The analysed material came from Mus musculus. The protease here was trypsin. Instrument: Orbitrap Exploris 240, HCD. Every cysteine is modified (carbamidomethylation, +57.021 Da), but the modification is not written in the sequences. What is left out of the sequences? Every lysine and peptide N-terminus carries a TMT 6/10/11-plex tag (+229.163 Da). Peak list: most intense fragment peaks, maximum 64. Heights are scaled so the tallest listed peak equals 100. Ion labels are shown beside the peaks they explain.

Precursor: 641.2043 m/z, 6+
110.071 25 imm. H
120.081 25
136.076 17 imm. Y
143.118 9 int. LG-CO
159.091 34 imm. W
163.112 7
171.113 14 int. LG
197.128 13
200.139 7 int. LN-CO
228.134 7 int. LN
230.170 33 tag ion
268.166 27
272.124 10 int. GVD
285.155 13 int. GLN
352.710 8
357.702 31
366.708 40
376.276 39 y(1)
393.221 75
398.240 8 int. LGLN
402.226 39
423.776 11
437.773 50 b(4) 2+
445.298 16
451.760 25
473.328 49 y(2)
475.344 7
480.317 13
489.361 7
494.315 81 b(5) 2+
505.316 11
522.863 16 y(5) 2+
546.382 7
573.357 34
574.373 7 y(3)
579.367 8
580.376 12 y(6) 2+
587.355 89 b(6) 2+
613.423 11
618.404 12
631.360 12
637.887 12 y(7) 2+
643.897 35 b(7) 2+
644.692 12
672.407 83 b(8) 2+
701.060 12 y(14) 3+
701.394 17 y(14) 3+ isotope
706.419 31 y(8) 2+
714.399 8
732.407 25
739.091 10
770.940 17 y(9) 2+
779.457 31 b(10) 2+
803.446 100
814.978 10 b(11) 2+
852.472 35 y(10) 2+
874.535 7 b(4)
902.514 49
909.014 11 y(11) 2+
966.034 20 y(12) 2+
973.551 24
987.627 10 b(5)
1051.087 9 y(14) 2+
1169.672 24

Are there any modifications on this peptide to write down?
None.

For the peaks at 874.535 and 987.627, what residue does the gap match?
The peaks are 113.092 apart, matching leucine or isoleucine (L/I) with residue mass 113.084.

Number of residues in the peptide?
Number of residues: 26.

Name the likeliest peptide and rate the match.
1. KGTELWLGVDALGLNIYEHDDKLTPK (98%)

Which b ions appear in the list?
b4, b5, b6, b7, b8, b10 and b11.

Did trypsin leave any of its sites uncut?
2; cleavage was missed after K1 and K22.

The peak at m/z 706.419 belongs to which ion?
Identity of m/z 706.419: y(8) 2+ - the last 8 residues (HDDKLTPK), charge 2+.